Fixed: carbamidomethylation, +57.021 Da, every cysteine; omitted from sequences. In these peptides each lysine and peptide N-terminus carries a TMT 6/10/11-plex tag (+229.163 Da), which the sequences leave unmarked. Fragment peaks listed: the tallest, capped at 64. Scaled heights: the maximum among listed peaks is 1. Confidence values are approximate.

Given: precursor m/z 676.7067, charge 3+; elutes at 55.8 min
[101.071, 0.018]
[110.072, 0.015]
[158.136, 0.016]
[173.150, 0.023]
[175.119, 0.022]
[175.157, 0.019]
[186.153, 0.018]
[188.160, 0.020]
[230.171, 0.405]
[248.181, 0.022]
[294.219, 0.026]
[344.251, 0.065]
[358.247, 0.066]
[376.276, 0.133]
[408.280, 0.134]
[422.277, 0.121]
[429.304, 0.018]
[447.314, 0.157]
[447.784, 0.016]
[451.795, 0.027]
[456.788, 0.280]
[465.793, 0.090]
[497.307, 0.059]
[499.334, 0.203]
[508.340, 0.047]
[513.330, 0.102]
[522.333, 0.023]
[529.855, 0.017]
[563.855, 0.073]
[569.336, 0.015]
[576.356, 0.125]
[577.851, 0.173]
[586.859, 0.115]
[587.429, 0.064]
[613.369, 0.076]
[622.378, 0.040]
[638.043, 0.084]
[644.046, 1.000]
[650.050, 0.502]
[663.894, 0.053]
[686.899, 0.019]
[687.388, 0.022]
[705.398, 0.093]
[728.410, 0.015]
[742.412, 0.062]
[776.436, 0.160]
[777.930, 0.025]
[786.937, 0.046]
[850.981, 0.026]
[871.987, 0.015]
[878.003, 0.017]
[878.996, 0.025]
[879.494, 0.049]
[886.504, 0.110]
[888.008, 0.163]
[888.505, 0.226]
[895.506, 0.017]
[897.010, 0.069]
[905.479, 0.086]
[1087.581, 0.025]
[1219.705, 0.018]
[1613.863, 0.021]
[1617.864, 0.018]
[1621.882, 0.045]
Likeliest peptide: KQQS(ph)LEAEEAK
Conf.: 99%
Monoisotopic mass: 2027.0909 Da
Mass error: +3.6 ppm
Cleavages seen: 9 of 10
Taxon: Mus musculus
Precursor neutral mass: 2027.098 Da
Peak annotations: [(101.071, "immonium Q"), (230.171, "whole tag"), (294.219, "b1++"), (358.247, "b2++"), (376.276, "y1"), (422.277, "b3++"), (429.304, "y2-H2O"), (447.314, "y2"), (456.788, "b4-H3PO4++"), (513.330, "b5-H3PO4++"), (576.356, "y3"), (577.851, "b6-H3PO4++"), (587.429, "b1"), (613.369, "b7-H3PO4++"), (644.046, "precursor-H3PO4+++"), (687.388, "y4-H2O"), (705.398, "y4"), (742.412, "b9-H3PO4++"), (776.436, "y5"), (777.930, "b10-H3PO4++"), (905.479, "y6"), (1087.581, "y8-H3PO4")]

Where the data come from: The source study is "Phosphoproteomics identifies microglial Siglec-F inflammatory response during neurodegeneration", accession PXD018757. Taxon: Mus musculus. The proteins underwent trypsin digestion. Precursors were fragmented using HCD.